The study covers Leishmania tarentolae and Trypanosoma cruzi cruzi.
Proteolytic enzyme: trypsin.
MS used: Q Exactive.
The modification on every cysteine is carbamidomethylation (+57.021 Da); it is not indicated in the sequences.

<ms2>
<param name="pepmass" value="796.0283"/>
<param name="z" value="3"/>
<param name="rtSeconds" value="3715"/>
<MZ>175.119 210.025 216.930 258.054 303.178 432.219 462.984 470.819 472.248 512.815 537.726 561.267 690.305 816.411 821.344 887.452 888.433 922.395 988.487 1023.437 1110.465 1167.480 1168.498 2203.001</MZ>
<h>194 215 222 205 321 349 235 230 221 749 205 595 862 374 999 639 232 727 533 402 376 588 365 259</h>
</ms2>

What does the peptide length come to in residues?
It contains 23 residues.

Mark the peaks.
- 175.119: y1
- 303.178: y2
- 432.219: y3
- 561.267: y4
- 690.305: y5
- 816.411: b8
- 821.344: y6
- 887.452: b9
- 922.395: y7
- 988.487: b10
- 1023.437: y8
- 1110.465: y9
- 1167.480: y10

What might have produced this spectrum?
KTSAIEADATSGSGSTTMEEEQR [firm, 99%]

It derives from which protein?
Uncharacterized protein (C3747_146g35, A0A2V2W7M5, Trypanosoma cruzi), residues 419 to 441; it is shared, with other genes numbering 1.

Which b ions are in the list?
b8, b9 and b10.